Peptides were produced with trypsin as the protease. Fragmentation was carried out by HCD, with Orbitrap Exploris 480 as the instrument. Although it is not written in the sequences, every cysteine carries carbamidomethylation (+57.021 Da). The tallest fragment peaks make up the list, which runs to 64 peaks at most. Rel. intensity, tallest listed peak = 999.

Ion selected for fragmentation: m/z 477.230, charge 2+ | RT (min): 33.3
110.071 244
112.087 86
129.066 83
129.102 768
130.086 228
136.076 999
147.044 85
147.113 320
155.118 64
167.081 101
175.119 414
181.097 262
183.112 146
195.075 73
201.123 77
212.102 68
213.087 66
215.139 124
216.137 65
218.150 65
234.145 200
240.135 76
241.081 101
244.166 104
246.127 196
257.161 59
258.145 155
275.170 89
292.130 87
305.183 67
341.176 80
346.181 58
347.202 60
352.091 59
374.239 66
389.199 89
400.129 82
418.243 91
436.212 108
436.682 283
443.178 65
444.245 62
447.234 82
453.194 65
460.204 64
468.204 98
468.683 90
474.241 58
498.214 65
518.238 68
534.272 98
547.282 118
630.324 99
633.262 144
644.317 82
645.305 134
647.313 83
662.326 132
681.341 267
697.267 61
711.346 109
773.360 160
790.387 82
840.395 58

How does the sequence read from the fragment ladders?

Neutral precursor mass: 952.445 Da, from m/z 477.230 at charge 2+.

The y series is read from the C-terminus and starts from water plus a proton (19.018):
y1 147.113: +128.095 = K
y2 275.170: +128.057 = Q
y3 374.239: +99.069 = V
y4 534.272: +160.033 = C(+57.02)
y5 662.326: +128.054 = Q
y6 790.387: +128.061 = Q
The gap from the last y ion to the whole peptide (MH+) is 163.07, which corresponds to Y

The peptide comes out as YQQCVQK, calculated mass 952.444 Da.

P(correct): 0.99
Labelled peaks: y1-H2O (129.102); y1-NH3 (130.086); immonium Y (136.076); y1 (147.113); y2-H2O (257.161); y2-NH3 (258.145); y2 (275.170); b2 (292.130); y3 (374.239); y4 (534.272); y5-NH3 (645.305); y5 (662.326); y6-NH3 (773.360); y6 (790.387)